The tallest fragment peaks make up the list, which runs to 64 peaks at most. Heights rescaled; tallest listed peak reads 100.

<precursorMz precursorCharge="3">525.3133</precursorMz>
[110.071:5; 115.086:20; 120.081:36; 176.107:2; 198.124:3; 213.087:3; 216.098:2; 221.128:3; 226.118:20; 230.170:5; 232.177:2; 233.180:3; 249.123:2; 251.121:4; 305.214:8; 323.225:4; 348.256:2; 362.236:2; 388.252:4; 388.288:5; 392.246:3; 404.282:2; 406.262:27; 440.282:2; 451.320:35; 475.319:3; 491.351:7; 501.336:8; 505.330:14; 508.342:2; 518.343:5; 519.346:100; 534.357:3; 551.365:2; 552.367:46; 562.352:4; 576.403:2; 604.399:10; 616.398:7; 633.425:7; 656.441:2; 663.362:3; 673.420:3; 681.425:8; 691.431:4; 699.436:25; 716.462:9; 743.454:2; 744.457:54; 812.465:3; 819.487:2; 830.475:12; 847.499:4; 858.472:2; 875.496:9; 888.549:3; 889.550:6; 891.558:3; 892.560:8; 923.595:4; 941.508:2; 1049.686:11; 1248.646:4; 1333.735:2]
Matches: {"[+304.2071]-TLPQMFTK[+304.2071]": "almost certain, 99%"}
Modified residues: a TMTpro tag on the N-terminus and a TMTpro tag on K8
Calculated monoisotopic mass: 1572.9195 Da
Mass error: -0.9 ppm
Share of listed intensity explained: 71%
Backbone bonds with an ion: 7 of 7
Residues the ladder does not order: none
Fragment assignments:
y1: 451.32
y2: 552.37
y3: 699.44
y4: 830.48
b1: 406.26
b2: 519.35
b3: 616.40
b4: 744.46
b5: 875.50
y2-H2O: 534.36
y3-H2O: 681.43
y4-H2O: 812.47
y5-NH3: 941.51
b2-H2O: 501.34
b5-NH3: 858.47
a2: 491.35
a4: 716.46
a5: 847.50
int. PQ-CO: 198.12
int. FT-CO: 221.13
int. PQ: 226.12
int. FT: 249.12
Imm-F: 120.08
intact tag: 305.21

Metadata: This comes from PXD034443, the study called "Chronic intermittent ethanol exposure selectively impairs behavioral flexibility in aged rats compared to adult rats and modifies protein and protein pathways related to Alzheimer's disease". This one is from Rattus norvegicus. Sample conditions: material: hippocampus; time: aged (70 weeks old at start); tmt mix: ethanol gavage and water gavage rats; fraction: 20. Digestion was done with trypsin. The instrument used was Q Exactive HF.